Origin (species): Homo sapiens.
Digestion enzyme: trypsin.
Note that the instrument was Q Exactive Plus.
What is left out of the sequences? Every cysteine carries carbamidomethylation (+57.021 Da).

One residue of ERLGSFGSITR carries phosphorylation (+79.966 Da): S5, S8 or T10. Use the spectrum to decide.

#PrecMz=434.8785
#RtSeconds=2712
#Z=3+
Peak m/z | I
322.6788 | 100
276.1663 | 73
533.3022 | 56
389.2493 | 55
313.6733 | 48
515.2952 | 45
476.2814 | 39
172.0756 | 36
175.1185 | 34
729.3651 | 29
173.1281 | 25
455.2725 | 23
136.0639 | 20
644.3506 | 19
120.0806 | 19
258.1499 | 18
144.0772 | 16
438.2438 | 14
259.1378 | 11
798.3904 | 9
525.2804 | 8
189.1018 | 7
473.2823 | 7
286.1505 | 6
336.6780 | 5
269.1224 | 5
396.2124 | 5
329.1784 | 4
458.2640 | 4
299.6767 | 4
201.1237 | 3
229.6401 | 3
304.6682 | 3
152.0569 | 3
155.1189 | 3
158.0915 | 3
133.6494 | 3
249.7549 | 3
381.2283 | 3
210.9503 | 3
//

The modification resides on S5; written in full, ERLGS[+79.9663]FGSITR. The observation of y4+ at 476.2814 and y5+ at 533.3022 is consistent with S5 and inconsistent with S8. Take y2+ at 276.1663, y3+ at 389.2493 and y5+ at 533.3022: this evidence fits S5 and not T10.

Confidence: high, 99%
Marked peaks: 276.1663 = y2+, 533.3022 = y5+, 389.2493 = y3+, 515.2952 = y5-H2O+, 476.2814 = y4+, 175.1185 = y1+, 729.3651 = b7-H3PO4+, 173.1281 = int(SI-CO), 120.0806 = Imm-F, 258.1499 = y5-H2O++, 438.2438 = b4-H2O+, 259.1378 = y2-NH3+, 525.2804 = b5-H3PO4+, 286.1505 = b2+, 336.6780 = b6-H3PO4++, 269.1224 = b2-NH3+, 201.1237 = int(SI), 229.6401 = y4-H2O++, 158.0915 = y1-NH3+